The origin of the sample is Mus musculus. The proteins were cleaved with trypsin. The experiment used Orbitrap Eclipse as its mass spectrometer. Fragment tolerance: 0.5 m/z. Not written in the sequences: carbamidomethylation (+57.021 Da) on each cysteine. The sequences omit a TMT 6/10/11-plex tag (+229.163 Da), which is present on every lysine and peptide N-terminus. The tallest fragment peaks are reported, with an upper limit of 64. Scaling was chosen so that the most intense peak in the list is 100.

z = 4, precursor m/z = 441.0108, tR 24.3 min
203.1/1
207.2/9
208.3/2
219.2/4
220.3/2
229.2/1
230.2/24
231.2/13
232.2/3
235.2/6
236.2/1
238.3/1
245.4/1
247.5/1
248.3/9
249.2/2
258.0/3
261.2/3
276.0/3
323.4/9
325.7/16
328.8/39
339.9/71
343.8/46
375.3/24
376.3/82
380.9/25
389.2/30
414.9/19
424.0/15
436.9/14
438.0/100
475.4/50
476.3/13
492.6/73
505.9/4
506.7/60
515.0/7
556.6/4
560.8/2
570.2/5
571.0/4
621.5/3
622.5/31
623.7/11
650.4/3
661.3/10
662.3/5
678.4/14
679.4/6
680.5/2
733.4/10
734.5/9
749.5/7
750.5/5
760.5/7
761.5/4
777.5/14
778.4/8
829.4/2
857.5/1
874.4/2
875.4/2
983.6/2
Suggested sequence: RYEVPHQFVK (0.99)
Modified residues: only the fixed ones | Explained intensity: 63% | Bonds covered: 7 of 9 | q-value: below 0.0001 | Residues whose order the peaks leave open: R1-E3
Ions assigned: 438.0 (b5++) | 376.3 (y1+) | 492.6 (y6++) | 339.9 (b3++) | 506.7 (b6++) | 475.4 (y2+) | 622.5 (y3+) | 389.2 (b4++) | 777.5 (b4+) | 678.4 (b3+) | 476.3 (y2+ isotope) | 623.7 (y3+ isotope) | 661.3 (b3-NH3+) | 733.4 (y4-NH3+) | 778.4 (b4+ isotope) | 760.5 (b4-NH3+) | 749.5 (a4+) | 662.3 (b3-NH3+ isotope) | 761.5 (b4-NH3+ isotope) | 650.4 (a3+) | 874.4 (b5+)